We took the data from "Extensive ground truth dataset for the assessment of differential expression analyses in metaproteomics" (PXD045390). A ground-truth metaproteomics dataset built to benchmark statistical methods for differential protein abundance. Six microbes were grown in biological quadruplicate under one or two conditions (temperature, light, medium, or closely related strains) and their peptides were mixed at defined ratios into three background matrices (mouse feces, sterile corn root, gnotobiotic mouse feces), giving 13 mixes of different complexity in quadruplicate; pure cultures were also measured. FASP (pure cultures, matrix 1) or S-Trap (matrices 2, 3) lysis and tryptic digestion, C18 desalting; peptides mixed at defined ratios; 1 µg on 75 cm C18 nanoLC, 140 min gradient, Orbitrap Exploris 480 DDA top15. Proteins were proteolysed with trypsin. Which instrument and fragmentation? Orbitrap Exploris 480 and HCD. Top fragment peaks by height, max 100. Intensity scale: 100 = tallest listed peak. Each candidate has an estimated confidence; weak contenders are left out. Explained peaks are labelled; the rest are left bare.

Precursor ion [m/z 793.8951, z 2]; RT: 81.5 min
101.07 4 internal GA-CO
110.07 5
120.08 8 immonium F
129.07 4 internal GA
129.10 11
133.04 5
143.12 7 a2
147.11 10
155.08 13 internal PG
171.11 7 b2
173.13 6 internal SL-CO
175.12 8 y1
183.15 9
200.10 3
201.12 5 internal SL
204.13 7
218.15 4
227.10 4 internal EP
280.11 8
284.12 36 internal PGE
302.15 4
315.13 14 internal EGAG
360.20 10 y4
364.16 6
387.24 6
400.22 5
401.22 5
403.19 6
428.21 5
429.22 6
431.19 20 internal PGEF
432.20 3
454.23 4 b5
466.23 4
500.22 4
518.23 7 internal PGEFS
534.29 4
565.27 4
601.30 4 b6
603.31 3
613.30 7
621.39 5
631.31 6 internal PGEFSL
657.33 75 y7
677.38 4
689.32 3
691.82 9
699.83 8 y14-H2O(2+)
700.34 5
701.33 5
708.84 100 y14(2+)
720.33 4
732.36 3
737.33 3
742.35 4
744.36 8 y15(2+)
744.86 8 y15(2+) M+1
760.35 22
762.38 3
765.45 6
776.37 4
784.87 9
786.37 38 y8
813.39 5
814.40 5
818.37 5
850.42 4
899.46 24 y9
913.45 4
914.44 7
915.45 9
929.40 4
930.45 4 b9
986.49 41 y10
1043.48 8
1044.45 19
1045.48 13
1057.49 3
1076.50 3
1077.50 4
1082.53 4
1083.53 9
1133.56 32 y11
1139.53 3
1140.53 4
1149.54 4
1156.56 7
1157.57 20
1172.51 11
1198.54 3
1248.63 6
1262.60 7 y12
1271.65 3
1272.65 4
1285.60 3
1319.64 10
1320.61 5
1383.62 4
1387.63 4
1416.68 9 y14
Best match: VAPGEFSLEPAEGAGR (almost certain, 99%)
Modifications: none
Chemical formula: C69H107N19O24
Calculated monoisotopic mass: 1585.7736 Da
Precursor error: +1.3 ppm